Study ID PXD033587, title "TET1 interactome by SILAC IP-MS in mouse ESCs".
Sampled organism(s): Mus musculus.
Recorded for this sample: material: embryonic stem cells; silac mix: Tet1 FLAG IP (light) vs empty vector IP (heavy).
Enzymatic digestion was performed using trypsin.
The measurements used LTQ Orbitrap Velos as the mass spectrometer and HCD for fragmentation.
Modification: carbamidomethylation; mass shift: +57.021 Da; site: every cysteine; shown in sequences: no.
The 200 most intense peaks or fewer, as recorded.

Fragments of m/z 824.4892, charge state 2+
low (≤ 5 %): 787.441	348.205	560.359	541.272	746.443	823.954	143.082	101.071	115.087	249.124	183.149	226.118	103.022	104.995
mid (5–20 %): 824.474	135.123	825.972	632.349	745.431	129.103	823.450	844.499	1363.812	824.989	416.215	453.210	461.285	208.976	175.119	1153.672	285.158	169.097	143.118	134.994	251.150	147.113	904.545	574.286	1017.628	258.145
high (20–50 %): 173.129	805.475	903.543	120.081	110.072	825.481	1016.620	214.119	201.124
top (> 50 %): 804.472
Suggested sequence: AAAAPLHLVPPQPLPR (prob. 0.99)
PTMs: none
Molecular formula: C77H126N22O18
Matched intensity: 56%
Backbone bonds with an ion: 8 of 15
Organism: Mus musculus
Precursor neutral mass: 1646.964 Da
Stretches of unproven order: P5-L6, P10-P15
Assignments:
m/z 804.47: y7
m/z 805.48: y7 M+1
m/z 903.54: y8
m/z 110.07: immonium H
m/z 1016.62: y9
m/z 214.12: b3
m/z 632.35: b7
m/z 745.43: b8
m/z 844.50: b9
m/z 1363.81: y12
m/z 461.29: int. PLHL
m/z 175.12: y1
m/z 1153.67: y10
m/z 285.16: b4
m/z 169.10: int. AP
m/z 251.15: int. LH
m/z 904.55: y8 M+1
m/z 1017.63: y9 M+1
m/z 787.44: y7-NH3
m/z 348.21: int. PLH
m/z 143.08: b2
m/z 101.07: immonium Q
m/z 115.09: a2
m/z 226.12: int. PQ